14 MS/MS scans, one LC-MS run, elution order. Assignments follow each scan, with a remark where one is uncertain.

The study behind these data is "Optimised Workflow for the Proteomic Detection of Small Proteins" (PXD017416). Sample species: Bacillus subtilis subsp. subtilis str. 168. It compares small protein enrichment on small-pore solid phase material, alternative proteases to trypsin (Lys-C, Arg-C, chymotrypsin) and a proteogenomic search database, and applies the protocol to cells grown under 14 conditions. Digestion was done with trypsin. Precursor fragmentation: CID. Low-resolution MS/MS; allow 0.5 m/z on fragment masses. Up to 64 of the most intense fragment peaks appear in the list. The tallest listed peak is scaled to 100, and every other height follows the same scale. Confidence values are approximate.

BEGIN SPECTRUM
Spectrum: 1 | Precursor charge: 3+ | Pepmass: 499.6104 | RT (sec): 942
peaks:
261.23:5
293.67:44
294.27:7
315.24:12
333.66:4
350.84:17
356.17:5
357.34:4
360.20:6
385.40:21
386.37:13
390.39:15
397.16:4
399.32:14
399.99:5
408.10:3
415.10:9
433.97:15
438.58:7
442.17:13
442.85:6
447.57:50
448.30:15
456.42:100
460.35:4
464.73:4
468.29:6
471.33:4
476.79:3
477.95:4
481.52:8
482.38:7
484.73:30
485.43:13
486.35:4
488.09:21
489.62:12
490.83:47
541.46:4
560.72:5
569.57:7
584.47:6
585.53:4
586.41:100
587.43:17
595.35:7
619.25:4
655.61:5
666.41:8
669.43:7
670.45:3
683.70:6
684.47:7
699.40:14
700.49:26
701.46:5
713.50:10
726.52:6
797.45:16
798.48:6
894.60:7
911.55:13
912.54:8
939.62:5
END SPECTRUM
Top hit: unknown

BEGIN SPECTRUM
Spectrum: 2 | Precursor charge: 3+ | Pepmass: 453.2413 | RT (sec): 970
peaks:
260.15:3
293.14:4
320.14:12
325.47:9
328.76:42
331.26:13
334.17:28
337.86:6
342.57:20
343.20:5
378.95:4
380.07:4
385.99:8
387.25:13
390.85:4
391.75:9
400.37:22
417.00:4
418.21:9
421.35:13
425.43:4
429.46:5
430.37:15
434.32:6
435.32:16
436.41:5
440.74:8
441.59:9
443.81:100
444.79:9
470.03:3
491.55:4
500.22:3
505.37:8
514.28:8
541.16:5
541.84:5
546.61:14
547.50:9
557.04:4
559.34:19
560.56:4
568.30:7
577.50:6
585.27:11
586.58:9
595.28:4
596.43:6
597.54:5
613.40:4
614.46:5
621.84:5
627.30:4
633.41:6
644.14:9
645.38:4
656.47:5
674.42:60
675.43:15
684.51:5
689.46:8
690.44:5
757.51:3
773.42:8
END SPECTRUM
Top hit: ANRENVDEVIAK
Confidence in the match: 0.99
Not ruled out: n/a
Mods: none
Cleavages seen: 7 of 11
Organism: Bacillus subtilis
Peptide ends: one end was not made by the enzyme
Marked peaks:
443.81 → y8++
674.42 → y6+
328.76 → y6-H2O++
400.37 → b7++
342.57 → b6++
559.34 → y5+
430.37 → y4+
675.43 → y6+ isotope
387.25 → y7++
331.26 → y3+
585.27 → b5+
644.14 → y11++
773.42 → y7+
514.28 → b9++
568.30 → b5-NH3+
337.86 → y6++
684.51 → b6+

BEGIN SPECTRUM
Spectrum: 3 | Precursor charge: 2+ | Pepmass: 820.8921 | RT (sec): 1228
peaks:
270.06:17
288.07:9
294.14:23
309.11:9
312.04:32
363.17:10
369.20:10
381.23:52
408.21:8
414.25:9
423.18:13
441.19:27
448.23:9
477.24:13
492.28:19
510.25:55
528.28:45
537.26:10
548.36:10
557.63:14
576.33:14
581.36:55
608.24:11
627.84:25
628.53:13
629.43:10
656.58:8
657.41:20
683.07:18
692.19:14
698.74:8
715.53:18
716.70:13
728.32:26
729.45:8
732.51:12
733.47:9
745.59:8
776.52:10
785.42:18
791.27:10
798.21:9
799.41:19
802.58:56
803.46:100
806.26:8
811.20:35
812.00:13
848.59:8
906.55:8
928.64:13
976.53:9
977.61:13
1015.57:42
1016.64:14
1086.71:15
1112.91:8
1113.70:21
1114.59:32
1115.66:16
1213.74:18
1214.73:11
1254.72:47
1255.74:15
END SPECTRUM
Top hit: Q[Deamidated]EQPAASEAAENPVAK
Confidence in the match: 0.70
Not ruled out: QEQ[Deamidated]PAASEAAENPVAK (0.25)
Organism: Bacillus subtilis
Marked peaks under the best match:
510.25 → y5-H2O+
1254.72 → y13+
528.28 → y5+
1015.57 → y10+
728.32 → y7+
627.84 → y13++
1113.70 → b11+
657.41 → y6+
799.41 → y8+
1255.74 → y13+ isotope
1086.71 → y11+
1016.64 → y10+ isotope
692.19 → y14++
928.64 → y9+
608.24 → b6-H2O+
369.20 → b3-H2O+
537.26 → b5-H2O+
414.25 → y4+
729.45 → y7+ isotope

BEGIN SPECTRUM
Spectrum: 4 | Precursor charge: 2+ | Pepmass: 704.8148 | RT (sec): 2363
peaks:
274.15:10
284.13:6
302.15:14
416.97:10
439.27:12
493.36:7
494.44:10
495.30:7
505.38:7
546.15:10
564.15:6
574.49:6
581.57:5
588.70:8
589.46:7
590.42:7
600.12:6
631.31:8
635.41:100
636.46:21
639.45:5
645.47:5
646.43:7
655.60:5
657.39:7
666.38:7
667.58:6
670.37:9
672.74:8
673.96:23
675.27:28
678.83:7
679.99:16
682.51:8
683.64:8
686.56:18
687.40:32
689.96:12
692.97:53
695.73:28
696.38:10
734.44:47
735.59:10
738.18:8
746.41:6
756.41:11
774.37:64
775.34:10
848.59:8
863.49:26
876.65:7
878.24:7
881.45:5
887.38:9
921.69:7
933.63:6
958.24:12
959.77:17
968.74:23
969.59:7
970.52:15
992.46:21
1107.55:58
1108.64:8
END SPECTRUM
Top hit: DWDQ[Deamidated]EVPVYEK
Confidence in the match: 0.99
Not ruled out: n/a
Mods: deamidation on Q4
Cleavages seen: 6 of 10
Organism: Bacillus subtilis
Marked peaks:
635.41 → y5+
774.37 → b6+
1107.55 → y9+
734.44 → y6+
675.27 → b5+
695.73 → precursor-H2O++
863.49 → y7+
992.46 → y8+
636.46 → y5+ isotope
970.52 → b8+
302.15 → b2+
439.27 → y3+
756.41 → b6-H2O+
546.15 → b4+
274.15 → a2+
775.34 → b6+ isotope
735.59 → y6+ isotope
1108.64 → y9+ isotope
657.39 → b5-H2O+
746.41 → a6+
284.13 → b2-H2O+

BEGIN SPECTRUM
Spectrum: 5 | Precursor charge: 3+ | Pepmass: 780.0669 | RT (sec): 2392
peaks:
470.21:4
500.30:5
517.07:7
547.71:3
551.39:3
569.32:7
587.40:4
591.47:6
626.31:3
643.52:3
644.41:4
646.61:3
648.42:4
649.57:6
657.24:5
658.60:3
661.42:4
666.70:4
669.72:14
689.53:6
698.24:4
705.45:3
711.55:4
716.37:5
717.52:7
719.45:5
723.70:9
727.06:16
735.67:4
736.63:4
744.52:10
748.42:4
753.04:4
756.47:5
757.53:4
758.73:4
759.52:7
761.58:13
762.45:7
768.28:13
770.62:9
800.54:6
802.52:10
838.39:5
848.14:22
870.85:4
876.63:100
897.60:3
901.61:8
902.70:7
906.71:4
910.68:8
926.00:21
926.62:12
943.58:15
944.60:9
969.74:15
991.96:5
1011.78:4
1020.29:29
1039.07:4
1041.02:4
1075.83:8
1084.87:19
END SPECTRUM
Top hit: AVETSVGELDGVSAVH[Carbamidomethyl]VNLEAGK
Confidence in the match: 0.40
Not ruled out: AVETSVGELDGVSAVHVNLE[Carbamidomethyl]AGK (0.25)
Marked peaks under the best match:
876.63 → y17++
1020.29 → y20++
848.14 → y16++
926.00 → y18++
1084.87 → y21++
727.06 → y14++
969.74 → y19++
669.72 → y13++
723.70 → y21+++
587.40 → b6+
644.41 → b7+

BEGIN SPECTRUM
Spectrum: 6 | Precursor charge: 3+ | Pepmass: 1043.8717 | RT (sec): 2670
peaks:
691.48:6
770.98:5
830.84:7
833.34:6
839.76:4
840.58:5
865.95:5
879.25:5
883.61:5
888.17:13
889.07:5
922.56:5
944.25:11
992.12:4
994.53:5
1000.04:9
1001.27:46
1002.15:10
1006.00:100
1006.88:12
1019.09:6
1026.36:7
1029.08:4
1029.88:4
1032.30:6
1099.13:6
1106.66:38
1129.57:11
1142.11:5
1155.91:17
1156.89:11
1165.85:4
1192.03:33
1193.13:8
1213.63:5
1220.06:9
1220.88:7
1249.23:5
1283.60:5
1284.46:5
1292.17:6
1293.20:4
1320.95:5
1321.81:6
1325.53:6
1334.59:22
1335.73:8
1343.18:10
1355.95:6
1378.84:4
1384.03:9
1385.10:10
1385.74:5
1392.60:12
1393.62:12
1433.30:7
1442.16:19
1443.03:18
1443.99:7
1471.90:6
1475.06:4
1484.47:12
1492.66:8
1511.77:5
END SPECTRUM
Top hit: N[Deamidated]GGASSSADVSREGVQRDILPIVEGSTVVTK
Confidence in the match: 0.75
Not ruled out: NGGASSSADVSREGVQ[Deamidated]RDILPIVEGSTVVTK (0.05)
Marked peaks under the best match:
1006.00 → y30+++
1001.27 → b20++
1192.03 → y22++
1155.91 → b23++
888.17 → b18++
1392.60 → b28++
944.25 → b19++ or y27+++
1129.57 → y11+
1220.06 → b24++
1492.66 → b30++
691.48 → y7+
1355.95 → y13+
1292.17 → b26++
1142.11 → y21++

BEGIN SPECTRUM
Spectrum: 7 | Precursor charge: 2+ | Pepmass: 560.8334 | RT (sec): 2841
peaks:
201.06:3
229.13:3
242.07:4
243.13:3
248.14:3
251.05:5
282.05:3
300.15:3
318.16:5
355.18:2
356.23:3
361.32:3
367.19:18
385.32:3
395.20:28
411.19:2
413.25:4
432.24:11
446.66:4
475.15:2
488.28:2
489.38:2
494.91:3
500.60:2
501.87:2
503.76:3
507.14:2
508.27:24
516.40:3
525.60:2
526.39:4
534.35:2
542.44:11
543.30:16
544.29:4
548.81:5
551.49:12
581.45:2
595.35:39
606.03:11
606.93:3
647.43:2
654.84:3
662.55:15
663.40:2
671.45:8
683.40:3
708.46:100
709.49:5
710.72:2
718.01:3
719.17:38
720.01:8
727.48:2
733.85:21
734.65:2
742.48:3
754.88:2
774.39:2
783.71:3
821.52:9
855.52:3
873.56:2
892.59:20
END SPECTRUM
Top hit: Q[Deamidated]VAILYALTK
Confidence in the match: 0.99
Not ruled out: n/a
Mods: deamidation on Q1
Cleavages seen: 7 of 9
Organism: Bacillus subtilis
Marked peaks:
708.46 → y6+
595.35 → y5+
395.20 → b4-H2O+
508.27 → b5-H2O+
892.59 → y8+
432.24 → y4+
821.52 → y7+
671.45 → b6-H2O+
709.49 → y6+ isotope
413.25 → b4+
526.39 → b5+
361.32 → y3+
300.15 → b3+
201.06 → a2+
855.52 → b8-H2O+
248.14 → y2+
385.32 → a4+
229.13 → b2+
742.48 → b7-H2O+
873.56 → b8+

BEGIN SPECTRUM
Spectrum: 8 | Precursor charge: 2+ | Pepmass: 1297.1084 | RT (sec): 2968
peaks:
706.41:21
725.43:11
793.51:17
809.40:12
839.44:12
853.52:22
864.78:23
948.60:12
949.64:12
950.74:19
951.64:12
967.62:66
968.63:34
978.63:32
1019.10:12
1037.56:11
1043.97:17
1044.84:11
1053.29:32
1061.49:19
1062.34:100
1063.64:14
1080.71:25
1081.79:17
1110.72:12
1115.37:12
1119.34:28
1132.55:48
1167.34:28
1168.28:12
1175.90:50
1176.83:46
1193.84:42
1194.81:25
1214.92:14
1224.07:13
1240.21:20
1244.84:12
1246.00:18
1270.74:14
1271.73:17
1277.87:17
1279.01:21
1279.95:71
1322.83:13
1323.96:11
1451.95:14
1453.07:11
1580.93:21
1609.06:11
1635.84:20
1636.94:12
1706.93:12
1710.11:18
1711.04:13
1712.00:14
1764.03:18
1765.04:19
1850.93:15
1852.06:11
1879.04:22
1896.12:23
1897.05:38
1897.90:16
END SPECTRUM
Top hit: IENN[Deamidated]PEGEEEEELINFGRQFAK
Confidence in the match: 0.50
Not ruled out: IEN[Deamidated]NPEGEEEEELINFGRQFAK (0.40)
Organism: Bacillus subtilis
Marked peaks under the best match:
967.62 → y8+
1175.90 → y10-H2O+ or y20++
1193.84 → y10+
968.63 → y8+ isotope
1119.34 → y19++
1194.81 → y10+ isotope
1080.71 → y9+
1896.12 → y16+
853.52 → y7+
1879.04 → y16-NH3+
706.41 → y6+
1580.93 → y13+
1710.11 → y14+
1081.79 → y9+ isotope
1271.73 → b11+
1451.95 → y12+
1063.64 → y9-NH3+
1322.83 → y11+
1711.04 → y14+ isotope
948.60 → y16++
1323.96 → y11+ isotope
1453.07 → y12+ isotope

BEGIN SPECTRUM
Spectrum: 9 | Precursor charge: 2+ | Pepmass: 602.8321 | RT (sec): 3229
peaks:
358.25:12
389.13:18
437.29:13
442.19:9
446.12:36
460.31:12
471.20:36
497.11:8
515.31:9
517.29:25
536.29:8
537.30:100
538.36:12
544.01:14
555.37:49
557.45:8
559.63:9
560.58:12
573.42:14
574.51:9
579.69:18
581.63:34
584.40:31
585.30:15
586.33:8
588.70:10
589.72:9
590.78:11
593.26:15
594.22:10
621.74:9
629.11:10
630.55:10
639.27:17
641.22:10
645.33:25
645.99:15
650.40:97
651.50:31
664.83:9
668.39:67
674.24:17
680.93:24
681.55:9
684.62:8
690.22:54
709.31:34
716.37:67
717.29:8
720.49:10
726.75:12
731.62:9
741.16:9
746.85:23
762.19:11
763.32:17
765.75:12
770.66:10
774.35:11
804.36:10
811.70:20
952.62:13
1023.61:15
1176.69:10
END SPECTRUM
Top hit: VDNLIIGGGLAY
Confidence in the match: 0.75
Not ruled out: n/a
Marked peaks:
537.30 → y6+
650.40 → y7+
668.39 → b6+
555.37 → b5+
651.50 → y7+ isotope
763.32 → y8+
1023.61 → b11+
952.62 → b10+
442.19 → b4+

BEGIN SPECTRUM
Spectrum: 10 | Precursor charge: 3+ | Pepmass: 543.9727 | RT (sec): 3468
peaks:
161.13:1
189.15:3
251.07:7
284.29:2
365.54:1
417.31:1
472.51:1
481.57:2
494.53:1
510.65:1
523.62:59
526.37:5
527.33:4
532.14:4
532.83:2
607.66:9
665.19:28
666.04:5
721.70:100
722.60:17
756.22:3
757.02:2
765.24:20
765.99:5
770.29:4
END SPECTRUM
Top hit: TSLDLLEEAIERIK
Confidence in the match: 0.90
Not ruled out: n/a
Mods: none
Cleavages seen: 4 of 13
Organism: Bacillus subtilis
Peptide ends: one end was not made by the enzyme
Marked peaks:
721.70 → y12++
665.19 → y11++
765.24 → y13++
607.66 → y10++
189.15 → b2+
284.29 → b3-H2O+
481.57 → y12+++

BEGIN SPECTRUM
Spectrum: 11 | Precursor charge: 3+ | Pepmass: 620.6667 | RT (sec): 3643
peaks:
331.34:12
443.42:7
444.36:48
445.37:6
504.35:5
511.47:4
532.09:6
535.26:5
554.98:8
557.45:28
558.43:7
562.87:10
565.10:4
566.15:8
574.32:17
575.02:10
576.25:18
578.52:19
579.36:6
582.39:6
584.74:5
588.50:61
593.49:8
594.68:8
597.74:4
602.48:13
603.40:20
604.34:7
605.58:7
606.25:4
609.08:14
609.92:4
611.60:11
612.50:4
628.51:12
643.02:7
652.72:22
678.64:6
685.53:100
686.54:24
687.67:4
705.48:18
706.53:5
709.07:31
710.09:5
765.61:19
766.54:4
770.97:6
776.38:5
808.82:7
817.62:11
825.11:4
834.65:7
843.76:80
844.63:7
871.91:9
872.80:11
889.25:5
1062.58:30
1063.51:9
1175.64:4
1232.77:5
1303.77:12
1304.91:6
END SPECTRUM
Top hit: LLDYAEAGDNIGALLRGV
Confidence in the match: 0.99
Not ruled out: n/a
Mods: none
Cleavages seen: 13 of 17
Organism: Bacillus subtilis
Peptide ends: one end was not made by the enzyme
Marked peaks:
685.53 → y7+
843.76 → b16++
588.50 → b11++
444.36 → y4+
709.07 → b14++
1062.58 → b10+
557.45 → y5+
686.54 → y7+ isotope
652.72 → b13++
765.61 → b15++
578.52 → y12++
705.48 → b6+
576.25 → b5+
331.34 → y3+
1303.77 → b13+
628.51 → y6+
817.62 → y16++
871.91 → b17++
1063.51 → b10+ isotope
643.02 → y13++
834.65 → b16-H2O++
678.64 → y14++
1304.91 → b13+ isotope
445.37 → y4+ isotope
776.38 → b7+
1232.77 → b12+
706.53 → b6+ isotope
1175.64 → b11+

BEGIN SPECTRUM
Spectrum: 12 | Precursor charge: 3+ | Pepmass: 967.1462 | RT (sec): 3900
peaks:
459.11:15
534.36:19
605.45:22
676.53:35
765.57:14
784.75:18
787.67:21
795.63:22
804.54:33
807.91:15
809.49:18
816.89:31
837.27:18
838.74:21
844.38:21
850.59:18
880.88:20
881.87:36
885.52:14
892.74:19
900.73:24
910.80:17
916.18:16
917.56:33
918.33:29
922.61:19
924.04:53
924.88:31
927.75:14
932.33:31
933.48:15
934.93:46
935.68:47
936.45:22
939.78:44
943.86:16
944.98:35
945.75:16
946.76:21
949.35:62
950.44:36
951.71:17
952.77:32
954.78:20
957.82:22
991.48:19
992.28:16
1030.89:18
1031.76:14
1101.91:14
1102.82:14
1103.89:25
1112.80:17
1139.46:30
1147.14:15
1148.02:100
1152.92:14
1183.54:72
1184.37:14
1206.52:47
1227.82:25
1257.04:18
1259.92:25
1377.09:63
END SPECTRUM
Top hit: GYAVGQFNLN[Deamidated]NLEFTQAILQAAEEEK as its M+1 isotope
Confidence in the match: 0.40
Not ruled out: GYAVGQFNLNNLEFTQ[Deamidated]AILQAAEEEK as its M+1 isotope (0.20); GYAVGQFNLNN[Deamidated]LEFTQ[Deamidated]AILQAAEEEK (0.15); GYAVGQFNLN[Deamidated]NLEFTQ[Deamidated]AILQAAEEEK (0.05)
Marked peaks under the best match:
1148.02 → b21++
1183.54 → b22++
1377.09 → b25++
934.93 → b17++
676.53 → y6+
917.56 → y8+
804.54 → y7+
605.45 → y5+
991.48 → b18++
534.36 → y4+
922.61 → a9+
809.49 → a8+
1101.91 → y10+

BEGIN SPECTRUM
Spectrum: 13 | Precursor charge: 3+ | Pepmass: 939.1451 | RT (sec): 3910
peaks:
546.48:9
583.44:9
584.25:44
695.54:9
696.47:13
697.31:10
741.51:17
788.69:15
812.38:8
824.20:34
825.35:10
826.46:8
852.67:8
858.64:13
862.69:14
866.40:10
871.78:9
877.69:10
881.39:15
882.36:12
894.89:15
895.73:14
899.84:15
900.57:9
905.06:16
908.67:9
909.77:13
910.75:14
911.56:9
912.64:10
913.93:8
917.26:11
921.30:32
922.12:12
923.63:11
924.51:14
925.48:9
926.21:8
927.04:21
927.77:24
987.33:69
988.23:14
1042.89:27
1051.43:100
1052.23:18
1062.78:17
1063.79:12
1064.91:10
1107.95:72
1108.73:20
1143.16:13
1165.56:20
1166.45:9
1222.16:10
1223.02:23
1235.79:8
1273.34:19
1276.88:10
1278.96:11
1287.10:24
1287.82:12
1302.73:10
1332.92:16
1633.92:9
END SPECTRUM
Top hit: QNENDIQ[Deamidated]VNIAGEIDVYSAPVLREK
Confidence in the match: 0.75
Not ruled out: QNENDIQVN[Deamidated]IAGEIDVYSAPVLREK (0.10)
Organism: Bacillus subtilis
Marked peaks under the best match:
1051.43 → y19++
1107.95 → y20++
987.33 → y18++
584.25 → b5-NH3+
824.20 → y15++
1223.02 → y22++
741.51 → y6+
1062.78 → y9+
899.84 → y8+
788.69 → y14++
924.51 → b8-H2O+
696.47 → b6-H2O+
1063.79 → y9+ isotope
1276.88 → y11+
877.69 → b16++
925.48 → b8-H2O+ isotope
583.44 → b5-H2O+
695.54 → y12++

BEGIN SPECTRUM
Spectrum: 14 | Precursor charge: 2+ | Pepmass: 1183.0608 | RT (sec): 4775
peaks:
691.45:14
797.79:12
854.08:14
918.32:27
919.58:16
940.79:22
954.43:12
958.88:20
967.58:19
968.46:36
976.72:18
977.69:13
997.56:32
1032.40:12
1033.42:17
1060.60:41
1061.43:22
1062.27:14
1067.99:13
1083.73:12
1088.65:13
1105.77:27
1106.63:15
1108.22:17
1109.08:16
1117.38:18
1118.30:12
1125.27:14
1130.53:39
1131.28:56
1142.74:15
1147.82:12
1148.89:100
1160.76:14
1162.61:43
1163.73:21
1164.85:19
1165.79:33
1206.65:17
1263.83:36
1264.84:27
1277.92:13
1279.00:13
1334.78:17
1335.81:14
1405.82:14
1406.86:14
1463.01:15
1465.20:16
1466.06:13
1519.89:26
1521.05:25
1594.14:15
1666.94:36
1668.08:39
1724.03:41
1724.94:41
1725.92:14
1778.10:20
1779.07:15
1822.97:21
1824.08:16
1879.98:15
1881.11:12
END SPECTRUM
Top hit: NEEIGVGFNAATGEWVNM[Carbamidomethyl]IEK
Confidence in the match: 0.35
Not ruled out: NEEIGVGFNAATGEWVNMIE[Carbamidomethyl]K (0.25); NEEIGVGFNAATGE[Carbamidomethyl]WVNMIEK (0.05)
Marked peaks under the best match:
1162.61 → y9+
1724.94 → y15+ isotope
1724.03 → y15+
1668.08 → y14+ isotope
1263.83 → y10+
1666.94 → y14+
1264.84 → y10+ isotope
1105.77 → y8+
1519.89 → y13+
1521.05 → y13+ isotope
940.79 → y17++
1163.73 → y9+ isotope
1822.97 → y16+
976.72 → y7+
1334.78 → y11+
1824.08 → y16+ isotope
1106.63 → y8+ isotope
1879.98 → y17+
1335.81 → y11+ isotope
691.45 → y5+
1406.86 → y12+ isotope
1405.82 → y12+
1088.65 → y8-NH3+
977.69 → y7+ isotope
1881.11 → y17+ isotope